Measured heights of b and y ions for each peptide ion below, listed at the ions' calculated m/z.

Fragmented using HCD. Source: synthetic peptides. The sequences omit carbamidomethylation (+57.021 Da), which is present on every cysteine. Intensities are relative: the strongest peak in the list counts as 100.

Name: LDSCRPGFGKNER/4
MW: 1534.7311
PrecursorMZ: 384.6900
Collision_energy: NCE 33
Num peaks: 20
175.12 66 y1
229.12 10 b2
273.65 8 y4²⁺
302.16 18 y8³⁺
302.16 18 y5²⁺
304.16 17 y2
375.70 9 y6²⁺
407.54 7 y10³⁺
418.20 100 y3
436.55 41 y11³⁺
452.74 22 y8²⁺
474.89 17 y12³⁺
530.79 31 y9²⁺
546.30 22 y4
603.32 69 y5
610.80 92 y10²⁺
654.32 30 y11²⁺
750.39 8 y6
807.41 14 y7
904.46 23 y8

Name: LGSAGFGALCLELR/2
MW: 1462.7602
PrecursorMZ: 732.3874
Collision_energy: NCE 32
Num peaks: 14
171.11 9 b2
175.12 11 y1
258.14 15 b3
288.20 15 y2
417.25 6 y3
530.33 6 y4
690.36 22 y5
803.44 29 y6
874.48 20 y7
931.50 100 y8
1078.57 36 y9
1135.59 65 y10
1206.63 8 y11
1293.66 6 y12

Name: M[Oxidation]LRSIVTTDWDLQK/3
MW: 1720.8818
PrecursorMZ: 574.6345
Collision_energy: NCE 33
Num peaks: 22
147.11 73 y1
275.17 15 y2
309.18 9 b5²⁺
358.71 3 b6²⁺
388.26 19 y3
503.28 22 y4
504.26 14 b4
517.27 7 b9²⁺
553.28 5 y9²⁺
617.34 100 b5
653.34 4 y11²⁺
689.36 42 y5
716.41 66 b6
724.37 3 b12²⁺
804.39 44 y6
817.46 13 b7
905.44 29 y7
918.51 5 b8
1006.48 30 y8
1033.53 26 b9
1105.55 4 y9
1305.67 5 y11

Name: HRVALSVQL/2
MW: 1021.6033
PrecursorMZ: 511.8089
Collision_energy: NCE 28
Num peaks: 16
132.10 9 y1
260.16 23 y2
289.18 4 b5²⁺
294.17 5 b2
332.70 26 b6²⁺
359.23 7 y3
382.23 31 b7²⁺
393.24 1 b3
446.26 87 y4
446.26 87 b8²⁺
464.27 4 b4
577.36 20 b5
664.39 39 b6
763.46 100 b7
885.55 2 y8
891.52 17 b8

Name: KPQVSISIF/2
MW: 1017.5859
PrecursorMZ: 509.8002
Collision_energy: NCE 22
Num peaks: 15
166.09 78 y1
226.15 1 b2
279.17 12 y2
327.20 1 b6²⁺
354.21 1 b3
366.20 2 y3
370.72 6 b7²⁺
427.26 3 b8²⁺
453.28 3 b4
479.29 1 y4
540.31 1 b5
566.32 1 y5
653.40 11 b6
740.43 56 b7
853.51 100 b8

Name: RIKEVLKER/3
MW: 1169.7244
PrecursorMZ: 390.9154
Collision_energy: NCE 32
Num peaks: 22
175.12 37 y1
199.65 1 b3²⁺
216.63 4 y3²⁺
264.17 18 b4²⁺
270.19 13 b2
273.17 10 y4²⁺
304.16 31 y2
313.70 11 b5²⁺
322.71 5 y5²⁺
387.23 1 y6²⁺
398.29 28 b3
432.26 100 y3
451.28 2 y7²⁺
498.81 1 b8²⁺
507.82 2 y8²⁺
527.33 52 b4
545.34 85 y4
626.40 18 b5
644.41 21 y5
739.48 4 b6
773.45 6 y6
901.55 2 y7

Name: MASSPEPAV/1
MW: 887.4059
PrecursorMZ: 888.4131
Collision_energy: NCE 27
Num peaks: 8
203.08 6 b2
286.18 100 y3
377.15 13 b4
474.20 4 b5
512.27 76 y5
599.30 12 y6
603.24 40 b6
771.33 9 b8

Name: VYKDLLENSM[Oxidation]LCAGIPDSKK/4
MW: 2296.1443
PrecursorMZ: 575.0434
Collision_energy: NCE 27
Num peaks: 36
147.11 6 y1
263.14 3 b2
287.66 26 y5²⁺
344.21 2 y6²⁺
362.24 4 y3
366.72 2 b6²⁺
431.24 3 b7²⁺
441.55 2 y12³⁺
477.27 3 y4
479.57 1 y13³⁺
488.25 8 y9²⁺
488.26 8 b8²⁺
531.78 2 b9²⁺
544.79 6 y10²⁺
560.28 4 y15³⁺
574.32 100 y5
597.97 2 y16³⁺
605.29 3 b10²⁺
618.31 7 y11²⁺
619.34 9 b5
661.83 15 y12²⁺
661.84 15 b11²⁺
679.01 9 y18³⁺
718.85 26 y13²⁺
732.43 7 b6
733.37 12 y19³⁺
741.85 4 b12²⁺
744.43 10 y7
777.37 2 b13²⁺
805.88 7 b14²⁺
815.46 9 y8
861.47 4 b7
896.45 11 y16²⁺
953.97 2 y17²⁺
975.49 6 y9
975.51 6 b8

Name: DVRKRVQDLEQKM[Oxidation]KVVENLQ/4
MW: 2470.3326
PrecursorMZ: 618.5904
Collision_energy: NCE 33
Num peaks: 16
147.08 100 y1
260.16 17 y2
488.76 5 y8²⁺
499.28 22 b8²⁺
499.28 22 b12³⁺
606.32 9 y15³⁺
620.34 25 b10²⁺
624.02 16 b15³⁺
657.04 15 b16³⁺
681.36 8 y11²⁺
684.37 18 b11²⁺
700.05 34 b17³⁺
738.07 57 b18³⁺
748.42 20 b12²⁺
775.76 33 b19³⁺
1049.58 5 b17²⁺

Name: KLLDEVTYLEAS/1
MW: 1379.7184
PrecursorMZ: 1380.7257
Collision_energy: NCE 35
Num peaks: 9
242.19 11 b2
355.27 49 b3
470.30 76 b4
599.34 59 b5
698.41 100 b6
799.46 64 b7
962.52 50 b8
1075.60 20 b9
1204.65 7 b10

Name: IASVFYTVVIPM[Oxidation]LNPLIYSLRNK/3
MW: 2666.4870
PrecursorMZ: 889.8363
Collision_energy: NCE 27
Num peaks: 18
185.13 15 b2
261.16 5 y2
272.16 10 b3
417.26 6 y3
518.30 8 b5
681.36 12 b6
780.44 16 y6
787.94 100 y13²⁺
844.48 33 y14²⁺
894.02 46 y15²⁺
943.55 17 y16²⁺
994.07 33 y17²⁺
1075.61 36 y18²⁺
1103.66 13 y9
1149.14 27 y19²⁺
1217.70 7 y10
1242.19 10 y21²⁺
1574.87 26 y13